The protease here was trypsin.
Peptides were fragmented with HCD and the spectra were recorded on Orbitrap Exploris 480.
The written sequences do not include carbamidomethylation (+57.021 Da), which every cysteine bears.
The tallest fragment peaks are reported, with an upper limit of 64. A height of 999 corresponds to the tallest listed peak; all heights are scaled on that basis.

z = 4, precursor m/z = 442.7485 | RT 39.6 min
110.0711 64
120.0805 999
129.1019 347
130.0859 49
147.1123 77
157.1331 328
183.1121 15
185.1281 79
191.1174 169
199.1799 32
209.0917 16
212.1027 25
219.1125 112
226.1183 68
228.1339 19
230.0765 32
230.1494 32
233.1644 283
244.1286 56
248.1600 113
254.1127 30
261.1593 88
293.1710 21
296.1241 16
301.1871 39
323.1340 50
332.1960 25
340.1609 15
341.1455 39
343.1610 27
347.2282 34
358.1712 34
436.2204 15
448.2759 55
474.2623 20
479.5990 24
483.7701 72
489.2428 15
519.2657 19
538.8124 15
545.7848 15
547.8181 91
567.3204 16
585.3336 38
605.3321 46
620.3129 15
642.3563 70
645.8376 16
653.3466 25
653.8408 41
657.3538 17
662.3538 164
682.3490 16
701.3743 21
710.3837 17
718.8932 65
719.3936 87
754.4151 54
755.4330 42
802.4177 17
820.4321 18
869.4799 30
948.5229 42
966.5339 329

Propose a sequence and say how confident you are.
LFALNDKPNLGHTVTK
ID confidence: very strong

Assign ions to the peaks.
y1 = 147.1123, y2 = 248.1600, y3 = 347.2282, y4 = 448.2759, y5 = 585.3336, y5++ = 293.1710, y6 = 642.3563, y7 = 755.4330, y8 = 869.4799, y9 = 966.5339, y9++ = 483.7701, y10++ = 547.8181, y11++ = 605.3321, y12++ = 662.3538, y13++ = 718.8932, y13+++ = 479.5990, y14++ = 754.4151, b2 = 261.1593, b3 = 332.1960, y1-H2O = 129.1019, y1-NH3 = 130.0859, y2-H2O = 230.1494, y5-H2O = 567.3204, y9-H2O = 948.5229, y10-H2O++ = 538.8124, y12-H2O++ = 653.3466, y12-NH3++ = 653.8408, y13-NH3++ = 710.3837, a2 = 233.1644, int. AL-CO = 157.1331, int. AL = 185.1281, int. FA-CO = 191.1174, int. PN = 212.1027, int. FA = 219.1125, int. LN = 228.1339, int. ND = 230.0765, int. DK = 244.1286, int. LND = 343.1610, int. NDK = 358.1712, int. PNLGH = 519.2657, int. PNLGHT = 620.3129, Imm-H = 110.0711, Imm-F = 120.0805, y13++ 13C = 719.3936

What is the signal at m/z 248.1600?
The identity of the m/z 248.1600 peak is y2: the last 2 residues (TK), charge 1+.

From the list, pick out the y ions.
y1, y2, y3, y4, y5, y6, y7, y8, y9, y10, y11, y12, y13 and y14.

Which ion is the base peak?
m/z 120.0805 is identified as Imm-F, representing the immonium ion of phenylalanine.

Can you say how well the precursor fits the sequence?
The computed m/z is 442.7493; the error is therefore -1.7 ppm.